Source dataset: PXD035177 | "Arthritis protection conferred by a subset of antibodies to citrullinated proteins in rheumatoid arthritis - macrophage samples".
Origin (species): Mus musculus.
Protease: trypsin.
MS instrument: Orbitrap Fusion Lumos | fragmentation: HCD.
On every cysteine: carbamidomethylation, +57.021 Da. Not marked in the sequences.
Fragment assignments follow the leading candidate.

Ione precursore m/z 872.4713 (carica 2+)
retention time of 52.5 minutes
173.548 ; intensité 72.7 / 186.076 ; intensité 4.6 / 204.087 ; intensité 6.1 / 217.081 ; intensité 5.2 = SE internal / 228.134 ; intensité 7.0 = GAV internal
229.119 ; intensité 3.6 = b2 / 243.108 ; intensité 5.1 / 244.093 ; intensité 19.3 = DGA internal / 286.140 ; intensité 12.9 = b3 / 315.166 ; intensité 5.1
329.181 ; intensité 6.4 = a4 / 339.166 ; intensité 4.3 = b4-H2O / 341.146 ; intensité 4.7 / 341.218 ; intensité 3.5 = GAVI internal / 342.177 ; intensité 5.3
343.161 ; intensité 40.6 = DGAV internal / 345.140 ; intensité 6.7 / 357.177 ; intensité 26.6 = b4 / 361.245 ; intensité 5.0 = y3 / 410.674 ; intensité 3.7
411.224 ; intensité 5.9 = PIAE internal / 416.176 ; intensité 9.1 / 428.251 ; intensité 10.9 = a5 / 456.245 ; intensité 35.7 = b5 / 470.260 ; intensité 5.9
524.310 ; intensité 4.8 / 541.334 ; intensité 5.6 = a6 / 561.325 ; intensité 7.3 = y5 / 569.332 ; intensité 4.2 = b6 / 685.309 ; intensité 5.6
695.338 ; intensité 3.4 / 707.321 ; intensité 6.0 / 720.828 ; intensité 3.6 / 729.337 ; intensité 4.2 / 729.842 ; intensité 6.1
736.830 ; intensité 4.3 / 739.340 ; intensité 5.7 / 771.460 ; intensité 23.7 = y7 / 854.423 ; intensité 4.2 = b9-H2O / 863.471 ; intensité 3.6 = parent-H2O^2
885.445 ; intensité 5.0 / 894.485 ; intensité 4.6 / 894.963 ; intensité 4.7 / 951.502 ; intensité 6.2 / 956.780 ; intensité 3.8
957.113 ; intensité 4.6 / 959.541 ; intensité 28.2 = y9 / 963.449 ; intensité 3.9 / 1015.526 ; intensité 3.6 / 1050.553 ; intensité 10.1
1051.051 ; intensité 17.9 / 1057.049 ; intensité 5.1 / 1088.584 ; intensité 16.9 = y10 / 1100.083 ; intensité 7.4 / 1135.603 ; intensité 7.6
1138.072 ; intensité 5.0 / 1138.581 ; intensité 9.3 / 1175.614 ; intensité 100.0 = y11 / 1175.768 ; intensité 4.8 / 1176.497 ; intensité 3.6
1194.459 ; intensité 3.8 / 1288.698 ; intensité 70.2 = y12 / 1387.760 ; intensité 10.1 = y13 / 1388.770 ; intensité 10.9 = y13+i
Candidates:
* IDGAVISESTPIAETIK (firm)
PTMs: none
Molecular formula: C76H130N18O28
Monoisotopic mass: 1742.9302 Da
Intensity explained: 62%
Protein: Lamina-associated polypeptide 2, isoforms beta/delta/epsilon/gamma (Tmpo, Q61029)